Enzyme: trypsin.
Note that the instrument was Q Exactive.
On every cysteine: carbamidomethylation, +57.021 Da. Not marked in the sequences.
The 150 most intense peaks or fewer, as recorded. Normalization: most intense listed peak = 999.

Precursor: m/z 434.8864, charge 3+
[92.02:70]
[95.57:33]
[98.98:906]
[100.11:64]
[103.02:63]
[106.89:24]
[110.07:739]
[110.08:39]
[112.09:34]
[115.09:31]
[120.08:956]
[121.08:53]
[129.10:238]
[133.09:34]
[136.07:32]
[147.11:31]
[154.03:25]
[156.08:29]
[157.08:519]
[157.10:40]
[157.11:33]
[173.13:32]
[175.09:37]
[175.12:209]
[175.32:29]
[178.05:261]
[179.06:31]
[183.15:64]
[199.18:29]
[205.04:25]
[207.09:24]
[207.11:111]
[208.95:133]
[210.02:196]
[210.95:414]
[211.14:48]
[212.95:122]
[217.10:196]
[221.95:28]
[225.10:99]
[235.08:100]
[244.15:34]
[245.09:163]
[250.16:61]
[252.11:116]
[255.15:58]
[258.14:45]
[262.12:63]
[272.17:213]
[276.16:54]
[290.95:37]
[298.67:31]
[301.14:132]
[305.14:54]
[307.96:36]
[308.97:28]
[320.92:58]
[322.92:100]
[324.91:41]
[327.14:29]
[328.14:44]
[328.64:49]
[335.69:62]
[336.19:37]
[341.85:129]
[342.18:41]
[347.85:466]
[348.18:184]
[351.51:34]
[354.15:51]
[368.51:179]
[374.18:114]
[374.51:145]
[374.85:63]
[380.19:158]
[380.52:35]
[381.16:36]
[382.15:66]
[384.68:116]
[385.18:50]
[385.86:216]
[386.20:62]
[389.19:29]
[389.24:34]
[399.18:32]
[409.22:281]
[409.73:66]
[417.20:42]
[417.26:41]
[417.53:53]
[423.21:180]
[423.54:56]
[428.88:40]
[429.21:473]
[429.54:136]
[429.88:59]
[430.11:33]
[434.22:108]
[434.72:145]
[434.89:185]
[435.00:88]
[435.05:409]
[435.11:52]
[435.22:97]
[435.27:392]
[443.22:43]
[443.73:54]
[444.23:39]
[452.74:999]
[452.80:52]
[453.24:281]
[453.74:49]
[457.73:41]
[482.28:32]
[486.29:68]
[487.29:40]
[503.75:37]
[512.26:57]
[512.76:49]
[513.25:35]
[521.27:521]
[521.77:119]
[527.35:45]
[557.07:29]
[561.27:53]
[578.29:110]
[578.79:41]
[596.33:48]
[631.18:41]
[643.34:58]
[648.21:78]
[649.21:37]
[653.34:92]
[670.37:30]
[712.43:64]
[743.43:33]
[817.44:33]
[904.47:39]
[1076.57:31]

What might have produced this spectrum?
FNHSFGNARPR [0.99]

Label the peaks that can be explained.
imm(H) at 110.07; imm(R-NH3) at 112.09; imm(F) at 120.08; imm(F) iso1 at 121.08; y1-H2O at 157.11; y1 at 175.12; int. HS at 225.10; b2-NH3 at 245.09; y4 2+ at 250.16; int. NH at 252.11; y2-NH3 at 255.15; b2 at 262.12; y2 at 272.17; y5-NH3 2+ at 298.67; y6 2+ at 335.69; y6 2+ iso1 at 336.19; y9 3+ at 347.85; y9 3+ iso1 at 348.18; b3-H2O at 381.16; b3-NH3 at 382.15; y10 3+ at 385.86; y10 3+ iso1 at 386.20; b3 at 399.18; y7 2+ at 409.22; y7 2+ iso1 at 409.73; precursor-H2O 3+ at 428.88; precursor-NH3 3+ at 429.21; precursor-NH3 3+ iso1 at 429.54; precursor-NH3 3+ iso2 at 429.88; precursor 3+ at 434.89; y8-H2O 2+ at 443.73; y8-H2O 2+ iso1 at 444.23; y8 2+ at 452.74; y8 2+ iso1 at 453.24; y8 2+ iso2 at 453.74; y4-NH3 at 482.28; y9-H2O 2+ at 512.26; y9-NH3 2+ at 512.76; y9 2+ at 521.27; y9 2+ iso1 at 521.77; y10 2+ at 578.29; y10 2+ iso1 at 578.79; y5-NH3 at 596.33; y6-NH3 at 653.34; y6 at 670.37; y7 at 817.44; y8 at 904.47